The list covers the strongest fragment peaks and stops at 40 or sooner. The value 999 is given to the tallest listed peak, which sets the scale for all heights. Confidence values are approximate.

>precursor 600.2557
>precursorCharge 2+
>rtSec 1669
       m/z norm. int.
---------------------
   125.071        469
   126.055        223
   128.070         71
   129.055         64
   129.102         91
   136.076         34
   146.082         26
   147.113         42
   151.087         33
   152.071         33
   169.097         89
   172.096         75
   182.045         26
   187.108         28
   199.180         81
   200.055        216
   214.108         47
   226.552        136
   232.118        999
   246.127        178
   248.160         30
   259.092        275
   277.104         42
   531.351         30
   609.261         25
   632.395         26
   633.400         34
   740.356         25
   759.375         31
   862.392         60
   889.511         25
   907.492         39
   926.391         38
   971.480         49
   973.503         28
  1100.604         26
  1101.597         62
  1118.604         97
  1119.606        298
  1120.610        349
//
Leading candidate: C(cam)IGC(cam)GVC(cam)VM(ox)K
Estimated confidence: 60%
Could also be: nothing close
Ion assignments: 129.102: y1-H2O, 147.113: y1, 246.127: a2, 862.392: y8-CH4SO, 926.391: y8

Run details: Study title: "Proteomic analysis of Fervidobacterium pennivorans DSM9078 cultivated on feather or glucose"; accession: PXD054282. Biological source: Fervidobacterium pennivorans DSM 9078. Recorded for this sample: strain: DSM 9078; genome: CP003260. The proteins were cleaved with trypsin. Instrument of acquisition: Orbitrap Exploris 480.